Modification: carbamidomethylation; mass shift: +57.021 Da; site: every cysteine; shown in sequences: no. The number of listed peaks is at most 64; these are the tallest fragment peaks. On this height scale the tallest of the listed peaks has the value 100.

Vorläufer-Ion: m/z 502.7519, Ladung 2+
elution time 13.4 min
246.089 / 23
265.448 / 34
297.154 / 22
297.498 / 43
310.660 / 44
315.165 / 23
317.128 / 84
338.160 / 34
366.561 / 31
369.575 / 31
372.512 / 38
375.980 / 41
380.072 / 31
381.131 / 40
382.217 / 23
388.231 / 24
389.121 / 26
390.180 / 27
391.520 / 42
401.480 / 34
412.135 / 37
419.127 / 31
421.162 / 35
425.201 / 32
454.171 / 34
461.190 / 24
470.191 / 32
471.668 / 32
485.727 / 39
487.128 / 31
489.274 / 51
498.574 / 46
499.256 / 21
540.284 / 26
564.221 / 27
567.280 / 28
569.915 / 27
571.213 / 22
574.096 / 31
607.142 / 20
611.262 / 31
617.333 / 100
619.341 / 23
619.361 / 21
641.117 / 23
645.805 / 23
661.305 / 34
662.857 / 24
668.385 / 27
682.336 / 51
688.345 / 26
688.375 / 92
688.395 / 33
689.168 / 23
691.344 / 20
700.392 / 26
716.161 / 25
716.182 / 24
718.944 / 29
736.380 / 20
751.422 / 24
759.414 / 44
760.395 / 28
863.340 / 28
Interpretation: MNAAQSVAGR
How sure: 0.90
Close rivals: -
Modifications: none; Monoisotopic mass: 1003.4869 Da; Error: +2.3 ppm; Intensity explained: 19%; Source protein: Pentapeptide repeat protein (CCNA_02342, A0A0H3CBU5); Species: Caulobacter vibrioides
Interpreted peaks:
m/z 489.274: y5
m/z 617.333: y6
m/z 688.375: y7
m/z 759.414: y8
m/z 246.089: b2
m/z 317.128: b3

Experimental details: Species: Caulobacter vibrioides NA1000. Recorded for this sample: strain: NA1000; medium: PYE. Protein cleavage by trypsin. Recorded on timsTOF Pro.